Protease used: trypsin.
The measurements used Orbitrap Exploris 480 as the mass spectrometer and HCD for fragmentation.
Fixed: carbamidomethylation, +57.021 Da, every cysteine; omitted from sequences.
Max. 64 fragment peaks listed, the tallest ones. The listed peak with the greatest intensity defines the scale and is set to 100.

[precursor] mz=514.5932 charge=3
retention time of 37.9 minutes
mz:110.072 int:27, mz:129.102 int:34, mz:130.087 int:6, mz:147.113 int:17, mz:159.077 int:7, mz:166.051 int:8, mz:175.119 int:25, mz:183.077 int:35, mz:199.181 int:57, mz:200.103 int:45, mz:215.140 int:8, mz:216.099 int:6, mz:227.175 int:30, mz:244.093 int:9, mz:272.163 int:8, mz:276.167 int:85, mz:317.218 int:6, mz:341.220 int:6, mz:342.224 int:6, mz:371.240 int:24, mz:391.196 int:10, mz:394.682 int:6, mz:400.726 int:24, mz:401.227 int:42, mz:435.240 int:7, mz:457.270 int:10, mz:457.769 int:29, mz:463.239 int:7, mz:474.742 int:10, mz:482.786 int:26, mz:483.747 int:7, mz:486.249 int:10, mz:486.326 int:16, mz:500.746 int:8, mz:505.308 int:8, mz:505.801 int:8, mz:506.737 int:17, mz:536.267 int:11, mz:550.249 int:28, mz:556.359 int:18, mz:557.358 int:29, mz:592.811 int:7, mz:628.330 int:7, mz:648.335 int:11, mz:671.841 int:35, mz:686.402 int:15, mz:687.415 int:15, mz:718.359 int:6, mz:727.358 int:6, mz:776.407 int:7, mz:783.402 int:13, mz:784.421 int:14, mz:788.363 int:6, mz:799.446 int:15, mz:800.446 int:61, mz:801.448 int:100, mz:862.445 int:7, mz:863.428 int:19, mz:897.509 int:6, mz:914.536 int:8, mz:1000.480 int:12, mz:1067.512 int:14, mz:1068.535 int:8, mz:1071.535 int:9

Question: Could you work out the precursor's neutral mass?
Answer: By the relation M = (m/z − 1.00728) × 3, M is 1540.758 Da.

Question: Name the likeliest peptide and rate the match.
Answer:
* AQSAIAHSQSGIN(deam)TR	0.99

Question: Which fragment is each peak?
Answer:
ion	m/z
immonium H	110.072
y(1)	175.119
b(2)-NH3	183.077
b(2)	200.103
internal-SAI	272.163
y(2)	276.167
y(3)	391.196
y(9)²⁺	500.746
y(10)²⁺	536.267
y(11)²⁺	592.811
y(12)²⁺	628.330
y(6)	648.335
y(13)²⁺	671.841
y(14)-NH3²⁺	727.358
y(7)	776.407
y(8)	863.428
y(9)	1000.480
y(10)	1071.535

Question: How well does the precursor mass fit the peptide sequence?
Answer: The deviation from the calculated m/z of 514.5937 is -1.0 ppm.

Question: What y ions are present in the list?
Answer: y1, y2, y3, y6, y7, y8, y9, y10, y11, y12 and y13.